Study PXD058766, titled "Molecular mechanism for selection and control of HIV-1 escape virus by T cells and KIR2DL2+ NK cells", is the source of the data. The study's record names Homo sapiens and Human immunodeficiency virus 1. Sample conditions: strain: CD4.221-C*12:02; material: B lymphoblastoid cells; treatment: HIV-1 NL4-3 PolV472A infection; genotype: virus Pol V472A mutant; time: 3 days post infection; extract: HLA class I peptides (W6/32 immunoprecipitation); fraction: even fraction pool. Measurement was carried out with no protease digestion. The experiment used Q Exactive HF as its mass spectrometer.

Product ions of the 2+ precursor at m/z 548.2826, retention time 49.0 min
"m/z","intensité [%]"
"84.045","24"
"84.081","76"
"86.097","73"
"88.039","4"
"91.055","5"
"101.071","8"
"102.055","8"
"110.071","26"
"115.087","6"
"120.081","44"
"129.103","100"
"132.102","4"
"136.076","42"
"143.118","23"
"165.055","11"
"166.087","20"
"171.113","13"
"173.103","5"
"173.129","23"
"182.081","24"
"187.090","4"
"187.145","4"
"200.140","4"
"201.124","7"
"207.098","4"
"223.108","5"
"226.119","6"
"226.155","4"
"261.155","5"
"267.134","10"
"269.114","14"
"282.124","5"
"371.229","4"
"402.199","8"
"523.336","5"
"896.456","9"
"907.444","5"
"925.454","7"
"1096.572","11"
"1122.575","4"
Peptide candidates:
* AVDGVHLHTF 90%
Modifications: none
Elemental formula: C50H74N14O14
Intensity explained: 34%
Backbone bonds with an ion: 3 of 9
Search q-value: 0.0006
Protein match: E3 ubiquitin-protein ligase TRIM4 (TRIM4, Q9C037)
Location: 462-471
Taxon: Homo sapiens
Precursor neutral mass: 1094.551 Da
Order taken from the database: A1-V2, D3-H8
Fragment matches: [(86.097, "imm L/I"), (88.039, "imm D"), (110.071, "imm H"), (120.081, "imm F"), (143.118, "a2"), (166.087, "y1"), (171.113, "b2"), (267.134, "y2"), (907.444, "y8-18"), (925.454, "y8")]